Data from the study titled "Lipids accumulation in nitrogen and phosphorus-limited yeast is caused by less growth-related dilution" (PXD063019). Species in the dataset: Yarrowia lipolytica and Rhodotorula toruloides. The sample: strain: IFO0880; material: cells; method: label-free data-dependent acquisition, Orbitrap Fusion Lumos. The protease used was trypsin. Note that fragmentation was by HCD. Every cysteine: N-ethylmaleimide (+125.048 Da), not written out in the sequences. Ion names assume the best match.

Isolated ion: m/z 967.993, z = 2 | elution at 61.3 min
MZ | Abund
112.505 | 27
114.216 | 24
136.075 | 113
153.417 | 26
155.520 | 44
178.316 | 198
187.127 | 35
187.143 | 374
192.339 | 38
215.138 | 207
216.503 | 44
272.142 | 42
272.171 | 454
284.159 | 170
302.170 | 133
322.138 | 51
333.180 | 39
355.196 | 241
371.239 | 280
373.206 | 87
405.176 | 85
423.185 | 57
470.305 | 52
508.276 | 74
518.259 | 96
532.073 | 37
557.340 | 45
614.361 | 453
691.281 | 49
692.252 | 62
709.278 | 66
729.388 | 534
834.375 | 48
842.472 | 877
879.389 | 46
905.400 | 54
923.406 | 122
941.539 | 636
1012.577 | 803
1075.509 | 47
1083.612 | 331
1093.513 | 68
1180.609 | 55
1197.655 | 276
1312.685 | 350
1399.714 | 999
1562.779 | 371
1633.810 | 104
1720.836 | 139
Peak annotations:
1399.714 y14
842.472 y8
1012.577 y10
941.539 y9
729.388 y7
272.171 y2
614.361 y6
187.143 a2
1562.779 y15
1312.685 y13
1083.612 y11
371.239 y3
1197.655 y12
355.196 b4-H2O
215.138 b2
284.159 b3-H2O
1720.836 y17
302.170 b3
923.406 b9
136.075 Imm-Y
1633.810 y16
518.259 b5-H2O
373.206 b4
1093.513 b11
905.400 b9-H2O
470.305 y4
322.138 int(SAY)
1075.509 b11-H2O
557.340 y5
Possible sequences:
* TISAYSDNAAVIDGSVVPR [firm]
Mods: none
Calculated monoisotopic mass: 1933.9745 Da
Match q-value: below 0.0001
Peptide ends: one end was not made by the enzyme
Order not shown by the fragments: T1-I2, P18-R19